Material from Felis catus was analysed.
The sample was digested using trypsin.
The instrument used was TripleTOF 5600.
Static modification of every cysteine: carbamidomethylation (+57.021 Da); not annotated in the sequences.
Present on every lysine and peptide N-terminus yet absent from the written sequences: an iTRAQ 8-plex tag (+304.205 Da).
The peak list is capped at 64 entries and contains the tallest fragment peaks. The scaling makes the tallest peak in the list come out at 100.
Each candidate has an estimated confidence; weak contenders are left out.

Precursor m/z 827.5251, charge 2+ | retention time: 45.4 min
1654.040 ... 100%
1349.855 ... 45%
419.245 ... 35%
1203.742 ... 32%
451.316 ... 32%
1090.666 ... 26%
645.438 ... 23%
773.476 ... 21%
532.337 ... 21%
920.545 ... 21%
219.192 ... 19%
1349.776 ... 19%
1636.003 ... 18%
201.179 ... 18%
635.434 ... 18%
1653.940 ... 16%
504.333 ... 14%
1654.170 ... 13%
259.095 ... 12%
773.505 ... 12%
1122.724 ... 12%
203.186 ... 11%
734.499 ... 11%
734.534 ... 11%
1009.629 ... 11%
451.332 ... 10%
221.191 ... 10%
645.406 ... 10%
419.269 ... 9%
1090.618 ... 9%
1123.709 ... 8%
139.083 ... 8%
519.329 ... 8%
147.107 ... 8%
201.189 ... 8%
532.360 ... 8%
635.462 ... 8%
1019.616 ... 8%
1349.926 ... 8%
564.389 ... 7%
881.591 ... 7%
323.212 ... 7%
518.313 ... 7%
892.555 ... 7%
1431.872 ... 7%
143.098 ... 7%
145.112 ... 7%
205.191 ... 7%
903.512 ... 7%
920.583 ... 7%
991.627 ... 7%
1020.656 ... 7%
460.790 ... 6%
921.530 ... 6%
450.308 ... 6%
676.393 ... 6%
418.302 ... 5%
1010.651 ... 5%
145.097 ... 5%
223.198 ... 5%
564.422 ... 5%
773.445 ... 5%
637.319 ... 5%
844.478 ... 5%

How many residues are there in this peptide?
9 residues long.

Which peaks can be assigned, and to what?
451.316 (y1), 532.337 (b2), 635.434 (y3), 734.499 (y4), 773.476 (b4), 892.555 (a5), 903.512 (b5-NH3), 920.545 (b5), 1009.629 (y6), 1019.616 (b6), 1090.666 (b7), 1122.724 (y7), 1203.742 (b8), 1654.040 (precursor)

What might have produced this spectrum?
NILQFVAIK - confident

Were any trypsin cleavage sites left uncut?
Zero.